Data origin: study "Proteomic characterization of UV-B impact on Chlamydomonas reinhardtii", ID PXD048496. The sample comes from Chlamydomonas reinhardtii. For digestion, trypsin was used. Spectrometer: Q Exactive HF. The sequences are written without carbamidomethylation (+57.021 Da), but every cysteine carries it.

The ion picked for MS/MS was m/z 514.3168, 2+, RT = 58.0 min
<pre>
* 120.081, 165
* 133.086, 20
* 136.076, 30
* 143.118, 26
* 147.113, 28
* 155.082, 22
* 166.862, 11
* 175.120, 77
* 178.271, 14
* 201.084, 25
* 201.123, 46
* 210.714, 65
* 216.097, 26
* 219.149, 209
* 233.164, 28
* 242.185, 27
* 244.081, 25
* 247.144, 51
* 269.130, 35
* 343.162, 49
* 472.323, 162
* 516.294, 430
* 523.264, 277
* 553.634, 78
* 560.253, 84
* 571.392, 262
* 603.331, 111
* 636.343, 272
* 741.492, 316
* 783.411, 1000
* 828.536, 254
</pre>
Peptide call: AGASGLVALLR, almost certain, 99%
PTMs: none | Calculated monoisotopic mass: 1026.6186 Da | Precursor error: +0.5 ppm | Intensity explained: 26% | Protein match: Uncharacterized protein (CHLRE_12g492350v5, A0A2K3D1X5) | Position in protein: 252-262 | Observed mass: 1026.619 Da
Marked peaks:
| m/z | ion |
|---|---|
| 175.120 | y1 |
| 216.097 | internal-GAS |
| 472.323 | y4 |
| 571.392 | y5 |
| 741.492 | y7 |
| 828.536 | y8 |